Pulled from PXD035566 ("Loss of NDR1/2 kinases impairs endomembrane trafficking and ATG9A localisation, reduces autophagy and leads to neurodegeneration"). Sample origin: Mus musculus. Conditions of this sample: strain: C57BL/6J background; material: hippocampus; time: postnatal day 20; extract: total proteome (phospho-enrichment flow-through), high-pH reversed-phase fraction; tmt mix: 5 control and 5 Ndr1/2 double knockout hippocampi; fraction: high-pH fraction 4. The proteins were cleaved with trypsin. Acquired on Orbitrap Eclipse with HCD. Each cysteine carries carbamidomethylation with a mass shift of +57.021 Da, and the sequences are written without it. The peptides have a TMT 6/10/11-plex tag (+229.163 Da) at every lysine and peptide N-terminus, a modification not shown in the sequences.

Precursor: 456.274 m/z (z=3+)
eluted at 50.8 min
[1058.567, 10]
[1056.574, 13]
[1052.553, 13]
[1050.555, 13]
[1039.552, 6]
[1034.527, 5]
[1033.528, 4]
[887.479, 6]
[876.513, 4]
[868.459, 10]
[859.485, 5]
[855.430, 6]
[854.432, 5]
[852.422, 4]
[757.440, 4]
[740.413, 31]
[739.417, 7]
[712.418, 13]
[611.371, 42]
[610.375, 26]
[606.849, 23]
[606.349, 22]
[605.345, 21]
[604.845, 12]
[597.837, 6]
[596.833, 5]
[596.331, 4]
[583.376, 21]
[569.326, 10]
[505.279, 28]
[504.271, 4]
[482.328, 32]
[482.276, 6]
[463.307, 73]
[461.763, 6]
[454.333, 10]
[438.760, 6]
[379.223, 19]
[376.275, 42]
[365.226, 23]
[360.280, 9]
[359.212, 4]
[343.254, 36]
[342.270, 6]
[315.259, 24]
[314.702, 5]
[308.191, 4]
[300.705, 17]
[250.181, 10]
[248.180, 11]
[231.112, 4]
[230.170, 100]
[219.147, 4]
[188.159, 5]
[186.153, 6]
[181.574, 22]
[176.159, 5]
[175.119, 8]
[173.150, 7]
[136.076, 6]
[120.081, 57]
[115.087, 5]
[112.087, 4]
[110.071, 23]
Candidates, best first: {"LREEFSK": "99%"}
Mods: only the fixed ones
Monoisotopic mass: 1365.8022 Da
Matched intensity: 54%
Residues the ladder does not order: none
Fragment ions: cleaved tag 230.170 | y2 463.307 | imm. F 120.081 | b3-NH3 611.371 | y1 376.275 | b1 343.254 | b2-NH3 482.328 | b4-NH3 740.413 | y3 610.375 | a1 315.259 | b4++ 379.223 | b2++ 250.181 | y5 868.459 | y4 739.417 | b5-NH3 887.479 | b3++ 314.702 | imm. R-NH3 112.087 | b4 757.440 | y6-NH3++ 504.271